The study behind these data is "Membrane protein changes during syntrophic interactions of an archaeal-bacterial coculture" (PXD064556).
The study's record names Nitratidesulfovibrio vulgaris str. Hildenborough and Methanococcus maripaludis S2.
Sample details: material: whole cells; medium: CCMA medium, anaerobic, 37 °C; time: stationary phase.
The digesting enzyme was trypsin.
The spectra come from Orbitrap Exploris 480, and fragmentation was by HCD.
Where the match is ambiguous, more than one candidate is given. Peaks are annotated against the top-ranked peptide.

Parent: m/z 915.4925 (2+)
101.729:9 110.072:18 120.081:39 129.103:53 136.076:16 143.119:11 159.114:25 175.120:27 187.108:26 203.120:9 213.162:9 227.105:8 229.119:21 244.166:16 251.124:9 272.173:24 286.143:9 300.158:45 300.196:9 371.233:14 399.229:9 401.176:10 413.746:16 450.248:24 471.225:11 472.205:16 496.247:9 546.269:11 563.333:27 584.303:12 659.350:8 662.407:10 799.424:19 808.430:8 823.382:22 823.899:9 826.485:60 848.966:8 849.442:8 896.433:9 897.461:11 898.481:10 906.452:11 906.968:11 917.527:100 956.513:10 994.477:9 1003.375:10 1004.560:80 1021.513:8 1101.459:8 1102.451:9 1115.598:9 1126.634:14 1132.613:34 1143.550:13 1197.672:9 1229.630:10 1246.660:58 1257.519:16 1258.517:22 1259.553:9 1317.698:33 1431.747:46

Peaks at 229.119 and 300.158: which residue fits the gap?
A gap of 71.039 fits alanine (A), residue mass 71.037.

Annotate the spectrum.
120.081 [F immonium], 175.120 [y1], 213.162 [internal VL], 229.119 [b2], 286.143 [internal DAV], 300.158 [b3], 371.233 [a4], 399.229 [b4], 450.248 [y4], 496.247 [b5-NH3], 563.333 [y5], 584.303 [b6], 659.350 [y13++], 662.407 [y6], 906.968 [precursor-NH3++], 917.527 [y9], 1004.560 [y10], 1115.598 [y11-NH3], 1132.613 [y11], 1229.630 [y12-NH3], 1246.660 [y12], 1317.698 [y13], 1431.747 [y14]

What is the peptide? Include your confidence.
- IDAVNANQSPSAVLGFAR | very likely, 90%

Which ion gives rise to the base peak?
The peak at m/z 917.527 is assigned to y9, which represents the last 9 residues (PSAVLGFAR), charge 1+.